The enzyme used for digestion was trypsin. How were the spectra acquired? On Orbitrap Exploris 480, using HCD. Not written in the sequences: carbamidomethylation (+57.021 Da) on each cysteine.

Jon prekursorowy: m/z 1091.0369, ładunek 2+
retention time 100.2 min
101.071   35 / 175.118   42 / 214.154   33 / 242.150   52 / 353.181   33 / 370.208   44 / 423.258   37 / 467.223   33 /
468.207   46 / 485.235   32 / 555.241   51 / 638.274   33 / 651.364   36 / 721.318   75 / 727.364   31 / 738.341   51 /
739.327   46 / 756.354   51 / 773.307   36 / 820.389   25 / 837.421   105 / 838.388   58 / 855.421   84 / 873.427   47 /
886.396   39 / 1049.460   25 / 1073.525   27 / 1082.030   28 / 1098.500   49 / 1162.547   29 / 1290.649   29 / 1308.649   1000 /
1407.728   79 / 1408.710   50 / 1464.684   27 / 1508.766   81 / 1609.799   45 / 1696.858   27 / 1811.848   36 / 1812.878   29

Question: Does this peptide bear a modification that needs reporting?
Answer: Negative.

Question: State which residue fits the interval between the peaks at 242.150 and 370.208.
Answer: A difference of 128.058 is observed; it matches glutamine (Q), residue mass 128.059.

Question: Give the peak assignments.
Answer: 423.258 -> y3, 651.364 -> y5, 837.421 -> y7, 1098.500 -> y9, 1308.649 -> y11, 1407.728 -> y12, 1508.766 -> y13, 1609.799 -> y14, 1696.858 -> y15, 1811.848 -> y16, 242.150 -> b2, 370.208 -> b3, 485.235 -> b4, 873.427 -> b8, 1290.649 -> y11-H2O, 353.181 -> b3-NH3, 467.223 -> b4-H2O, 468.207 -> b4-NH3, 555.241 -> b5-NH3, 756.354 -> b7-H2O, 855.421 -> b8-H2O, 101.071 -> a1, 214.154 -> a2, 1082.030 -> prec-H2O²⁺

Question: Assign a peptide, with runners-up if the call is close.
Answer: QLQDSTTVPICTGEDIYLK
How sure: 99%

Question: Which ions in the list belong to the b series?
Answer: b2, b3, b4 and b8.

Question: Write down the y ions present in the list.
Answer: y3, y5, y7, y9, y11, y12, y13, y14, y15 and y16.

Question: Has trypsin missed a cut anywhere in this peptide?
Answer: Missed cleavages: none.

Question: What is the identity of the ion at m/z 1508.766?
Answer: The peak at m/z 1508.766 comes from y13, that is, the last 13 residues (TVPICTGEDIYLK), charge 1+.